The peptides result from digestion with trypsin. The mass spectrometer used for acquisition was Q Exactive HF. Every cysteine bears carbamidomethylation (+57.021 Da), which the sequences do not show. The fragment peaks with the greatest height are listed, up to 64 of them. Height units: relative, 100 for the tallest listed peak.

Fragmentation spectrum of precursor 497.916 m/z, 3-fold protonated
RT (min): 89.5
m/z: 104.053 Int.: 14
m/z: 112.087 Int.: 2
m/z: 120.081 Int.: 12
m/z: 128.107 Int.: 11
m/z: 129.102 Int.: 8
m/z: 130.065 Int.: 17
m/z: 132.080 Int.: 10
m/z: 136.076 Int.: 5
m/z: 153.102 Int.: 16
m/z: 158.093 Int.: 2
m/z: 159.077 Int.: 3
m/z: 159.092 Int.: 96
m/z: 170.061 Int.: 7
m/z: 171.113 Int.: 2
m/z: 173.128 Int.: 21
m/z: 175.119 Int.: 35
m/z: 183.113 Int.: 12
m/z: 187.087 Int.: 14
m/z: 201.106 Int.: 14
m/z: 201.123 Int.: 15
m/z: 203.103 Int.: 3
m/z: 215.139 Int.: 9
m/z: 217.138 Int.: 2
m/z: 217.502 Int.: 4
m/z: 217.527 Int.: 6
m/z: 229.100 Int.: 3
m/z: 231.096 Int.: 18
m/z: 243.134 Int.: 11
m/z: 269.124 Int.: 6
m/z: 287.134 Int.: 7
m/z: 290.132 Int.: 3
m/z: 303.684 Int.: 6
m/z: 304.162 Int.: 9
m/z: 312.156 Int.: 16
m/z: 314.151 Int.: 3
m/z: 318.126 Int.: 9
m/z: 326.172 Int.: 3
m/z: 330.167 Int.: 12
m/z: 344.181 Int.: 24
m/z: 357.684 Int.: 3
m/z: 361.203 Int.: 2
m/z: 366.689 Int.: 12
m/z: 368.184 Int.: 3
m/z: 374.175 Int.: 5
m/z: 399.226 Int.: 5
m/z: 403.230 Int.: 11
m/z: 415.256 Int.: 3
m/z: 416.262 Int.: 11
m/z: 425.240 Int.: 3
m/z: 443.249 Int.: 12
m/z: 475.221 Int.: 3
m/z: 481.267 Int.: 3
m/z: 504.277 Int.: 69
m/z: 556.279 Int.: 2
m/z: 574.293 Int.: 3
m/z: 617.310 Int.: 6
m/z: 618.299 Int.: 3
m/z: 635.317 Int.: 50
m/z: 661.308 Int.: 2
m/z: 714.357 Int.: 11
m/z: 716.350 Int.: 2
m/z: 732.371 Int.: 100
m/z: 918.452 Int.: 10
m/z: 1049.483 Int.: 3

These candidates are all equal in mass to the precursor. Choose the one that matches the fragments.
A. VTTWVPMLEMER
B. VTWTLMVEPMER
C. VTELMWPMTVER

Select C (VTELMWPMTVER).

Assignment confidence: 0.99
Peak assignments: 104.05 immonium M; 112.09 immonium R-NH3; 158.09 y1-NH3; 159.09 immonium W; 173.13 a2; 175.12 y1; 183.11 b2-H2O; 201.11 int(PM-CO); 201.12 b2; 203.10 int(TE-CO); 215.14 int(EL-CO); 229.10 int(PM); 231.10 int(TE); 243.13 int(EL); 287.13 y2-NH3; 290.13 int(MW-CO); 304.16 y2; 312.16 b3-H2O; 318.13 int(MW); 326.17 int(TEL-H2O); 330.17 b3; 344.18 int(TEL); 357.68 y6-H2O 2+; 366.69 y6 2+; 374.18 int(ELM); 403.23 y3; 415.26 a4; 425.24 b4-H2O; 443.25 b4; 475.22 int(TELM); 504.28 y4; 556.28 b5-H2O; 574.29 b5; 617.31 y5-H2O; 618.30 y5-NH3; 635.32 y5; 714.36 y6-H2O; 732.37 y6; 918.45 y7; 1049.48 y8